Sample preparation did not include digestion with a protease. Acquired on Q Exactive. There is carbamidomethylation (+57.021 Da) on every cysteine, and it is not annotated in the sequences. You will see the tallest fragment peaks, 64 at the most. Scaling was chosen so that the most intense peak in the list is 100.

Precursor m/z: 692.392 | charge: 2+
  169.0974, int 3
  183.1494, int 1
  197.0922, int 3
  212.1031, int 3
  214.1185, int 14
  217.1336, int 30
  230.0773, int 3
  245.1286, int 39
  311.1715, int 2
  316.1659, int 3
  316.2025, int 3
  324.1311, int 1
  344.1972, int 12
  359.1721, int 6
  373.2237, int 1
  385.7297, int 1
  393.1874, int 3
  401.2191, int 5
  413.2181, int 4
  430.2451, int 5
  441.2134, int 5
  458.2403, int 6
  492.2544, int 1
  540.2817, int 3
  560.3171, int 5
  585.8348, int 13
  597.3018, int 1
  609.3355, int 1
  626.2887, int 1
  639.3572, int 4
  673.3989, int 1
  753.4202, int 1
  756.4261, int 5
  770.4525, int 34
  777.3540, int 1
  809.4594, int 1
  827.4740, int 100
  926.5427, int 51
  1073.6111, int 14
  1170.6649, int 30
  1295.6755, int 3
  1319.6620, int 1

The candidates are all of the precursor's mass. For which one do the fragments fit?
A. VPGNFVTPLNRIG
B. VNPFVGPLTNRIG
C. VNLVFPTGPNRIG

B
Matching b and y ions: 2 for A, 12 for B and 3 for C.

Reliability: 99%
Assigned peaks:
y5: 560.32
y6: 673.40
y7: 770.45
y7++: 385.73
y8: 827.47
y9: 926.54
y10: 1073.61
y11: 1170.66
y11++: 585.83
b2: 214.12
b3: 311.17
b4: 458.24
y7-NH3: 753.42
y8-H2O: 809.46
b2-NH3: 197.09
b4-NH3: 441.21
b5-NH3: 540.28
b6-NH3: 597.30
a4: 430.25
internal NP: 212.10
internal PF-CO: 217.13
internal PF: 245.13
internal PFV: 344.20
internal NPF: 359.17
internal PFVG: 401.22